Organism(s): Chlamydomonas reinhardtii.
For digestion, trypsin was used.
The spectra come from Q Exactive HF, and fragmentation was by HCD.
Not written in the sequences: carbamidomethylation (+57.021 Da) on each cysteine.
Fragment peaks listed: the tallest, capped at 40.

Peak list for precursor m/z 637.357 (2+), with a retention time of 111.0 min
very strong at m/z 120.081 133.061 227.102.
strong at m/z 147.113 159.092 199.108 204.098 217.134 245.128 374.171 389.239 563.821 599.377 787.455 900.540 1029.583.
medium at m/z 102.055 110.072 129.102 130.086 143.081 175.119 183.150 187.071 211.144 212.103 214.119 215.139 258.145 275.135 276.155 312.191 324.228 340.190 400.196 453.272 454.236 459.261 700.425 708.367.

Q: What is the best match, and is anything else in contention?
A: FPEISTPILEK [almost certain, 99%]

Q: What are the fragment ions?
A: {"PE internal": 227.102, "imm. F": 120.081, "y5": 599.377, "y7": 787.455, "a2": 217.134, "y8": 900.540, "TP internal": 199.108, "b2": 245.128, "b3": 374.171, "y9": 1029.583, "y10++": 563.821, "y1": 147.113, "y3": 389.239, "y1-H2O": 129.102, "y2-H2O": 258.145, "y2": 276.155, "y1-NH3": 130.086, "y6": 700.425, "PI internal": 211.144, "imm. E": 102.055, "PILE internal": 453.272, "PI-CO internal": 183.150, "PIL internal": 324.228, "TPI internal": 312.191}

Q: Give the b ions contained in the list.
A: b2 and b3.

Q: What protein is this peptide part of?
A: Elongin-C (CHLRE_01g061442v5, A8JCS9), residues 49 to 59.

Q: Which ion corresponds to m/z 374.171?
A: The peak at m/z 374.171 comes from b3, that is, the first 3 residues (FPE), charge 1+.